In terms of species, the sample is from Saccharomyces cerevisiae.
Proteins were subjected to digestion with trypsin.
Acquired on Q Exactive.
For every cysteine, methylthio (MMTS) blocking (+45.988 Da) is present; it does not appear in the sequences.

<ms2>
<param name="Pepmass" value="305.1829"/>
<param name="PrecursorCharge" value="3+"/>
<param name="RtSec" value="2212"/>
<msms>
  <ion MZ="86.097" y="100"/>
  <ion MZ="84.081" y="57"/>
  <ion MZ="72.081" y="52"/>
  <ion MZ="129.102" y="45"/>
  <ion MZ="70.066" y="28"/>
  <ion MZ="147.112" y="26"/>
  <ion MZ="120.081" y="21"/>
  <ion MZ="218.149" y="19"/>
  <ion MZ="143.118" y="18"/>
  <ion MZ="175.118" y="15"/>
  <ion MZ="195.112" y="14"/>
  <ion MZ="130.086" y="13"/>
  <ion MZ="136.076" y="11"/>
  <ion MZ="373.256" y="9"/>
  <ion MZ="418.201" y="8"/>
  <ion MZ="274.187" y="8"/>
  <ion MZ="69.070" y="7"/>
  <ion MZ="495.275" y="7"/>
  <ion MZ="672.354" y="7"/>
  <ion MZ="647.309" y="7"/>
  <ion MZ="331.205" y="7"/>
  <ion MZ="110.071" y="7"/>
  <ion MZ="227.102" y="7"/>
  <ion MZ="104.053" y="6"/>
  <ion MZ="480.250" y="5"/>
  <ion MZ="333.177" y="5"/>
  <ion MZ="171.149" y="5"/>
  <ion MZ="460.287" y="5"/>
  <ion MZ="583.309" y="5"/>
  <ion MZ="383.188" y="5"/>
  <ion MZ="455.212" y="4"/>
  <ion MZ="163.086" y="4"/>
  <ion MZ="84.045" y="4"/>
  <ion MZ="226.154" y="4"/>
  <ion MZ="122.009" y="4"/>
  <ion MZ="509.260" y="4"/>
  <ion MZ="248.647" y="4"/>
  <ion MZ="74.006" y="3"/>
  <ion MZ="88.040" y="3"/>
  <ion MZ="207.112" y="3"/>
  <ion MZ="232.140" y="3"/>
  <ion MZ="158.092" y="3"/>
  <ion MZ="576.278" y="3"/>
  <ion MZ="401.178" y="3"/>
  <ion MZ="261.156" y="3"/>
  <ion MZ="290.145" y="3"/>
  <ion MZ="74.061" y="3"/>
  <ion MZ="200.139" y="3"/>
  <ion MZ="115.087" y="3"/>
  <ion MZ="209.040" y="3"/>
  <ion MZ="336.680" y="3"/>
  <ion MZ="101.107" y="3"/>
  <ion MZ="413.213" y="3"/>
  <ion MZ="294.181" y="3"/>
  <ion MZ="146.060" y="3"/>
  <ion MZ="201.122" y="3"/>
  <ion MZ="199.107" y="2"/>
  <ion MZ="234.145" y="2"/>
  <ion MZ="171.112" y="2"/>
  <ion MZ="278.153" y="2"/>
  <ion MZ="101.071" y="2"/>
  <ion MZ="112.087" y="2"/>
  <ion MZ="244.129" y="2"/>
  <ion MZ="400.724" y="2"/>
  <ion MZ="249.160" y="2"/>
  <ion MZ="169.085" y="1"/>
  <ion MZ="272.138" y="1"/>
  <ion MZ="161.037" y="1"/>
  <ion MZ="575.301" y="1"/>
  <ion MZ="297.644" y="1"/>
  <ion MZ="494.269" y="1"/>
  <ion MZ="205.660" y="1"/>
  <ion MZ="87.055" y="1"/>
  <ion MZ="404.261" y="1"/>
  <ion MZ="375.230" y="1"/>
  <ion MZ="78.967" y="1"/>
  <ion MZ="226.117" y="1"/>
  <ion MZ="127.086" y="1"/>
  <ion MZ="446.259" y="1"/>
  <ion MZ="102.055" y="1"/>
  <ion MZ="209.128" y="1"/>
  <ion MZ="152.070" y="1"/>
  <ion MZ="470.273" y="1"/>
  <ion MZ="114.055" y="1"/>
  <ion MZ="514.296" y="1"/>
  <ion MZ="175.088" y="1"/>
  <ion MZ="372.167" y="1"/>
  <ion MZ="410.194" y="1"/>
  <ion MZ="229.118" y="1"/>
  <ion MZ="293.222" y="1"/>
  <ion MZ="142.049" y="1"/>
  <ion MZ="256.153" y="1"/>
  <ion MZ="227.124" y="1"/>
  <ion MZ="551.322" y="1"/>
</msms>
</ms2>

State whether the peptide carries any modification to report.
No modifications to list.

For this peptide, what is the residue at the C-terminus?
Lysine, written K.

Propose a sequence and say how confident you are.
IKPEIDAK, probability 99%

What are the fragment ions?
- 70.066: immonium P
- 74.061: y1(2+)
- 84.045: immonium E-H2O
- 84.081: immonium K-NH3
- 86.097: immonium L/I
- 88.040: immonium D
- 101.107: immonium K
- 102.055: immonium E
- 129.102: y1-H2O
- 130.086: y1-NH3
- 147.112: y1
- 200.139: y2-H2O
- 201.122: y2-NH3
- 218.149: y2
- 333.177: y3
- 336.680: y6(2+)
- 400.724: y7(2+)
- 446.259: y4
- 455.212: int. PEID
- 575.301: y5
- 672.354: y6

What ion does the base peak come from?
What appears at m/z 86.097 is immonium L/I, namely the immonium ion of leucine or isoleucine.

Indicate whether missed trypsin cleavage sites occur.
Zero.

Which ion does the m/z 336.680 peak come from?
What appears at m/z 336.680 is y6(2+), namely the last 6 residues (PEIDAK), charge 2+.

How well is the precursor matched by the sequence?
Taking 305.1833 as the calculated m/z, the error equals -1.3 ppm.